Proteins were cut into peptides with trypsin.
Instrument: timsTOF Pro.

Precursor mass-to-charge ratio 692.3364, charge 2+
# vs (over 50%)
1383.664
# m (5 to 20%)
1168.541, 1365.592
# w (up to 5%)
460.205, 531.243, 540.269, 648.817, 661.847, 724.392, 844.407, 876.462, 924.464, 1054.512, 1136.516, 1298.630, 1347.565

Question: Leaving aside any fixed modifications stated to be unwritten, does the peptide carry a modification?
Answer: Yes, deamidation on Q10.

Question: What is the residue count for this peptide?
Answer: It has 12 residues.

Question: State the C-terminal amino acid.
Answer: Lysine (K)

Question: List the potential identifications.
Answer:
#1 SKDEAEALYQ[Deamidated]TK [near certain]

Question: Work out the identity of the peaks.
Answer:
- 460.205: b4
- 531.243: b5
- 540.269: y4
- 648.817: y11(2+)
- 724.392: y6
- 844.407: b8
- 924.464: y8
- 1136.516: b10
- 1168.541: y10
- 1383.664: precursor

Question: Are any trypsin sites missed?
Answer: Count: 1. Location: after K2.

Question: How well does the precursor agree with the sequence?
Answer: Using the theoretical m/z of 692.3355, one obtains an error of +1.2 ppm.

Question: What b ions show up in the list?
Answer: b4, b5, b8 and b10.

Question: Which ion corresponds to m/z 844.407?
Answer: m/z 844.407 is assigned as b8, that is, the first 8 residues (SKDEAEAL), charge 1+.